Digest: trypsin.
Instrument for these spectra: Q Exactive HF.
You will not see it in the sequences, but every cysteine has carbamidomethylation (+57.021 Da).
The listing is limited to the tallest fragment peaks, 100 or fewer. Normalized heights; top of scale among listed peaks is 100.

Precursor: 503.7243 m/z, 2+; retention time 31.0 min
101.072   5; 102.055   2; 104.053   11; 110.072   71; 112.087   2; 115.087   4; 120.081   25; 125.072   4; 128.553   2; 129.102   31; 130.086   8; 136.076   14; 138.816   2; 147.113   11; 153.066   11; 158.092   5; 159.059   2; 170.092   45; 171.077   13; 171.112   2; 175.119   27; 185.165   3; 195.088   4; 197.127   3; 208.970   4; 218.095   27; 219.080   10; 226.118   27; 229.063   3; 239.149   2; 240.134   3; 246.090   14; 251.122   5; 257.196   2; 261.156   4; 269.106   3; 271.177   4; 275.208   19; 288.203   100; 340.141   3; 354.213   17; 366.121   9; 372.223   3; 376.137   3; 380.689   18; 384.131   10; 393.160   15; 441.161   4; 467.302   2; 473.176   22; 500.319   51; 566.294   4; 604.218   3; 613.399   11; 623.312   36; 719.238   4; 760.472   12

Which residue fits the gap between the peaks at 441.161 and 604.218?
The match is tyrosine (Y): gap 163.057, residue mass 163.063.

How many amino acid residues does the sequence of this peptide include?
Its length is 8 residues.

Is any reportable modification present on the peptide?
No modification to report.

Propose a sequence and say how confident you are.
1. DMHGYDIR [high, 99%]

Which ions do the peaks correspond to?
104.053 immonium M
110.072 immonium H
112.087 immonium R-NH3
136.076 immonium Y
158.092 y1-NH3
175.119 y1
195.088 int(HG)
219.080 a2
229.063 b2-H2O
269.106 int(MH)
271.177 y2-NH3
288.203 y2
366.121 b3-H2O
380.689 y6++
384.131 b3
441.161 b4
473.176 int(HGYD)
566.294 y4
604.218 b5
623.312 y5
719.238 b6
Likely interfering peptide: NMFLPQKK [z=2] - y1 147.113, b2 246.090, y2 275.208, b3 393.160, y4 500.319, y5 613.399, y6 760.472